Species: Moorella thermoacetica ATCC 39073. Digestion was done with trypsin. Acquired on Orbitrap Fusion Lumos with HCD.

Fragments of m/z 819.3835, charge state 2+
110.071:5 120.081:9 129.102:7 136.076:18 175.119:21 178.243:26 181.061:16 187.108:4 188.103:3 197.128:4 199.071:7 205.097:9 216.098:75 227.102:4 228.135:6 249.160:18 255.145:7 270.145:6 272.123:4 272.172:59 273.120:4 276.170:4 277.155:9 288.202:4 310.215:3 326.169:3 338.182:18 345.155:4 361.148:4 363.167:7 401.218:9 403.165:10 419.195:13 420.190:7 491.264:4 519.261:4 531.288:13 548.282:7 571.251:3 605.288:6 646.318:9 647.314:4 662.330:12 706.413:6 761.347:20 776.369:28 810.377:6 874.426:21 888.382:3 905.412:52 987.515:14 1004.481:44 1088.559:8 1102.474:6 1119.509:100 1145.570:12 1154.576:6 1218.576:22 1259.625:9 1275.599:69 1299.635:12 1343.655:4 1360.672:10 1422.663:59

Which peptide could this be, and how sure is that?
1) SQFGVDVENNFEPR | 99%

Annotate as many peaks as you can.
F immonium 120.081, y1 175.119, a2 188.103, b2-NH3 199.071, int. FG 205.097, b2 216.098, int. EP 227.102, y2-NH3 255.145, int. GVD 272.123, y2 272.172, b3-H2O 345.155, b3 363.167, y3 401.218, b4-NH3 403.165, int. FGVD 419.195, b4 420.190, a5 491.264, b5 519.261, y4 548.282, y5 662.330, y6 776.369, precursor-H2O^2 810.377, y7-NH3 888.382, y7 905.412, y8 1004.481, y9-NH3 1102.474, y9 1119.509, y10 1218.576, y11 1275.599, y12 1422.663

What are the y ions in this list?
y1, y2, y3, y4, y5, y6, y7, y8, y9, y10, y11 and y12.